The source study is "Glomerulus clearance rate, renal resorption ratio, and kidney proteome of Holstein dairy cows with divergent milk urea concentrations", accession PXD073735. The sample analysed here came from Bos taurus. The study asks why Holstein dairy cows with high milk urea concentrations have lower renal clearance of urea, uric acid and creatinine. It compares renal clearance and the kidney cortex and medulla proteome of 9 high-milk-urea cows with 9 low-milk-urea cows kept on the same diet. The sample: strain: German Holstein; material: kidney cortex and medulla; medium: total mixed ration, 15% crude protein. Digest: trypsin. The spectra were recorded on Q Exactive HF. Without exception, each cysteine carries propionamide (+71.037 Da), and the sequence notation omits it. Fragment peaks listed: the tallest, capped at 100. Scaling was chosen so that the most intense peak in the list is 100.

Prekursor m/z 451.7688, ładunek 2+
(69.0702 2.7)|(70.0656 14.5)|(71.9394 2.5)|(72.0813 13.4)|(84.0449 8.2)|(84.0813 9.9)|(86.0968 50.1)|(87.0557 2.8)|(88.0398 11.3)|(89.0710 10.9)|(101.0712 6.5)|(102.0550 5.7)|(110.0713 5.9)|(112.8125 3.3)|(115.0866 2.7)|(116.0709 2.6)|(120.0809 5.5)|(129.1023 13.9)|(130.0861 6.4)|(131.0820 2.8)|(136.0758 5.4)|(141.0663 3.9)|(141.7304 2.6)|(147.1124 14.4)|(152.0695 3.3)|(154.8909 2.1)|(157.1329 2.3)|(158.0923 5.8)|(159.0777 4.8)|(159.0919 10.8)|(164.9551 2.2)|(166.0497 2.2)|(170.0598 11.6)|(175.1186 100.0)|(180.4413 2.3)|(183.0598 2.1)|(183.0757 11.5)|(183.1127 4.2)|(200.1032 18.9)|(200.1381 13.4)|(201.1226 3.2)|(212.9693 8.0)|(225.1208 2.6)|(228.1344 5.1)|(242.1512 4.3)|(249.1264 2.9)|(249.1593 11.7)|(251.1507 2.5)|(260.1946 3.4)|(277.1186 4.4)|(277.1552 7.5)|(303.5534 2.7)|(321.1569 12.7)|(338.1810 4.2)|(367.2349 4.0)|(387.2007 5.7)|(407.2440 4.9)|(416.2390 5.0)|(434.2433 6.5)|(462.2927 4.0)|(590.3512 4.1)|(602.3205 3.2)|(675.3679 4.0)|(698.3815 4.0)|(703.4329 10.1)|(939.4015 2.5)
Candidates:
1) AQLQTTLK (prob. 0.98)
Modifications: none | Formula: C39H71N11O13 | Matched intensity: 31% | Bond coverage: 5 of 7 | Protein match: Putative helicase MOV-10 (MOV10, Q0V8H6) | Species: Bos taurus | Measured neutral mass: 901.523 Da | Order not fixed by the main ion series: A1-Q2
Assignments:
84.0449	immonium Q-NH3
84.0813	immonium K-NH3
86.0968	immonium L/I
101.0712	immonium Q
129.1023	y(1)-H2O
130.0861	y(1)-NH3
147.1124	y(1)
183.0757	b(2)-NH3
200.1032	b(2)
260.1946	y(2)
407.2440	y(7)-H2O²⁺
462.2927	y(4)
590.3512	y(5)
703.4329	y(6)